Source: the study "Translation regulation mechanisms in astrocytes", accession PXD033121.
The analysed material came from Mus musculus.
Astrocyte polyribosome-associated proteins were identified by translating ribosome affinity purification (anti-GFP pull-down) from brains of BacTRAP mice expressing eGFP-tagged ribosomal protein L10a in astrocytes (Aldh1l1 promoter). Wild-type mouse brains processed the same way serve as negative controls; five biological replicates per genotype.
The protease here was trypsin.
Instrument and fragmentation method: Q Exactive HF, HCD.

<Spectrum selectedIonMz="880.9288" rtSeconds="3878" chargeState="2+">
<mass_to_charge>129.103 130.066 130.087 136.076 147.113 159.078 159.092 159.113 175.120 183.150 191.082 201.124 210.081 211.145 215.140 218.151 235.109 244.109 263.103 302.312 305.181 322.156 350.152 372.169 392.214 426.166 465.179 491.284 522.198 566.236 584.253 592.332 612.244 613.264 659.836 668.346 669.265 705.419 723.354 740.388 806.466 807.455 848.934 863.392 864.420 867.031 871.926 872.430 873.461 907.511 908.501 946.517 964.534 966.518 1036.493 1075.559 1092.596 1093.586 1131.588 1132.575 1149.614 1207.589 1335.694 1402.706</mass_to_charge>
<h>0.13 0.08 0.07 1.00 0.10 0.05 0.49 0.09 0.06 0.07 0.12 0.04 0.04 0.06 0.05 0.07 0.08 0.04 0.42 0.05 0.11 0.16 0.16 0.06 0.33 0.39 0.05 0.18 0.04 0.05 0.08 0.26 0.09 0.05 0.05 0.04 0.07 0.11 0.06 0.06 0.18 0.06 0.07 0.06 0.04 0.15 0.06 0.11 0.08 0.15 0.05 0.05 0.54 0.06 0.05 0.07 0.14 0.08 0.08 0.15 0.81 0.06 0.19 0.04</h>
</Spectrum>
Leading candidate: FDYWGQGTTLTVSSAK
Estimated confidence: about even
Not ruled out: FDYWGQGTTITVSSAK, about even
I/L variants: identical fragment masses.
Observed mass: 1759.843 Da
Peak annotations (first sequence): 129.103 = y_1-H2O, 130.087 = y_1-NH3, 136.076 = imm(Y), 147.113 = y_1, 159.078 = int. GT, 159.092 = imm(W), 201.124 = y_2-NH3, 215.140 = int. TL, 218.151 = y_2, 235.109 = a_2, 244.109 = int. WG, 263.103 = b_2, 305.181 = y_3, 322.156 = int. YW-CO, 350.152 = int. YW, 372.169 = int. WGQ, 392.214 = y_4, 426.166 = b_3, 465.179 = int. DYW, 491.284 = y_5, 522.198 = int. DYWG, 584.253 = a_4, 592.332 = y_6, 612.244 = b_4, 659.836 = y_13-NH3^2+, 668.346 = y_13^2+, 669.265 = b_5, 705.419 = y_7, 806.466 = y_8, 871.926 = precursor-H2O^2+, 872.430 = precursor-H2O^2+ iso1, 907.511 = y_9, 946.517 = y_10-H2O, 964.534 = y_10, 1075.559 = y_11-NH3, 1092.596 = y_11, 1132.575 = y_12-NH3, 1149.614 = y_12, 1335.694 = y_13